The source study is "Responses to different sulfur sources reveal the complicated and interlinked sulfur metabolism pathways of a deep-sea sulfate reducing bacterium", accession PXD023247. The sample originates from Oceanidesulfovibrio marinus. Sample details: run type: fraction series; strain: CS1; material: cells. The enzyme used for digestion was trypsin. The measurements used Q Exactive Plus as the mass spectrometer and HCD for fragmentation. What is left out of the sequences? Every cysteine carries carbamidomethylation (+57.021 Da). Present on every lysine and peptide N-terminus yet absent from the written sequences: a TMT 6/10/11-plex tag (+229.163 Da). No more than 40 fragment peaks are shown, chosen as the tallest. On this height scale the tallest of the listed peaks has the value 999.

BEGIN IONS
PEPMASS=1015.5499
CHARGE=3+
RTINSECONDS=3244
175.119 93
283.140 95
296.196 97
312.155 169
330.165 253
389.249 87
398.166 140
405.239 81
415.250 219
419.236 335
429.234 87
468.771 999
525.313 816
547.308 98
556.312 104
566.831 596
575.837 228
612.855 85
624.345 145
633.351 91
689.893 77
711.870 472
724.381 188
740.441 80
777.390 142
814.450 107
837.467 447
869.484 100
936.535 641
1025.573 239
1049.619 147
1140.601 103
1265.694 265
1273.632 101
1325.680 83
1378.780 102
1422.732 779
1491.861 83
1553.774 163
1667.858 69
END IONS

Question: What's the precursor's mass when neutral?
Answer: 3043.628 Da [(m/z − 1.00728) × 3].

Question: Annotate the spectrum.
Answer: 175.12 (y1), 389.25 (y3), 740.44 (y6), 869.48 (y7), 1025.57 (y9), 1140.60 (y10), 1325.68 (y12), 1422.73 (y13), 711.87 (y13++), 1553.77 (y14), 777.39 (y14++), 415.25 (b2), 724.38 (b5), 837.47 (b6), 936.54 (b7), 1049.62 (b8), 1265.69 (b10), 1378.78 (b11), 1491.86 (b12), 283.14 (PGQ internal), 312.16 (ITD-H2O internal), 330.17 (ITD internal), 398.17 (PGQD internal), 429.23 (VITD internal)

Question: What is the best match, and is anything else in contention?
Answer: {"ANPPDIVITDIIMPGQDGVETIHTIR": "confident"}

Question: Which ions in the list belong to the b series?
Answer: b2, b5, b6, b7, b8, b10, b11 and b12.